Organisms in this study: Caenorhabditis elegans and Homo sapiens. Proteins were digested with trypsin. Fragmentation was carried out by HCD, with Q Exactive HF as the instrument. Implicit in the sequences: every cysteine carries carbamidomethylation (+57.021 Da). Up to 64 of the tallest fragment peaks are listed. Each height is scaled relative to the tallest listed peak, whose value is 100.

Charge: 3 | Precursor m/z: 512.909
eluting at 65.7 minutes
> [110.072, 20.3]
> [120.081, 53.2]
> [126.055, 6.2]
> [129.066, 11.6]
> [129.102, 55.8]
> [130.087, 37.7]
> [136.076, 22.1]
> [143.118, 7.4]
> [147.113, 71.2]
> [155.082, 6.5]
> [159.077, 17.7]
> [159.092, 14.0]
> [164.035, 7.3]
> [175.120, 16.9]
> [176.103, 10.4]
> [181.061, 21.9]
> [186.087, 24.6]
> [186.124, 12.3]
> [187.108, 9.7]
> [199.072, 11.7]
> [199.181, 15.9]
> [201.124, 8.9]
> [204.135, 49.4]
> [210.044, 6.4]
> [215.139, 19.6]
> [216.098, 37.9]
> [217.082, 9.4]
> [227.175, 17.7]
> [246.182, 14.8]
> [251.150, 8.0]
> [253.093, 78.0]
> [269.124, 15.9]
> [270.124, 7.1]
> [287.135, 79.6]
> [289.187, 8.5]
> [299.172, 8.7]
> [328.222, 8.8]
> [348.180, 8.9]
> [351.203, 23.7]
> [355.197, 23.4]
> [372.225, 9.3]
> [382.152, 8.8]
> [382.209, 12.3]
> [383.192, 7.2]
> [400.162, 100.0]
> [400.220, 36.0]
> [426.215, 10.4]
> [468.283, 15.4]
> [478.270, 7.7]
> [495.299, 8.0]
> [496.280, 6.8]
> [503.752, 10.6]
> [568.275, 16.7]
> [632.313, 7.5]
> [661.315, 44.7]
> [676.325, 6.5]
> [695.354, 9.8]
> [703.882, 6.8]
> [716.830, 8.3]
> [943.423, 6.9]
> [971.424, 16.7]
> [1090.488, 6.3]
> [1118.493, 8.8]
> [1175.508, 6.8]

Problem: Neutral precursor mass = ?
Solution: 1535.705 Da = 3 × (m/z − 1.00728).

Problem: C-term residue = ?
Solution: Lysine, written K.

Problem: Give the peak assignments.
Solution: immonium F = 120.08; y1-H2O = 129.10; y1-NH3 = 130.09; y1 = 147.11; immonium W = 159.09; y3^2+ = 176.10; y2-H2O = 186.12; y2-NH3 = 187.11; b2-NH3 = 199.07; y2 = 204.14; b2 = 216.10; y3 = 351.20; y9^2+ = 503.75; y10^2+ = 568.28; y11^2+ = 661.32; y12-NH3^2+ = 716.83

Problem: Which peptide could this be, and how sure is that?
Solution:
- SQWERPDESAFGK	99%

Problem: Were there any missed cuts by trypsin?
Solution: No missed cleavages.

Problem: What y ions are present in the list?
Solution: y1, y2, y3, y9, y10 and y11.

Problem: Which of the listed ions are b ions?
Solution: b2.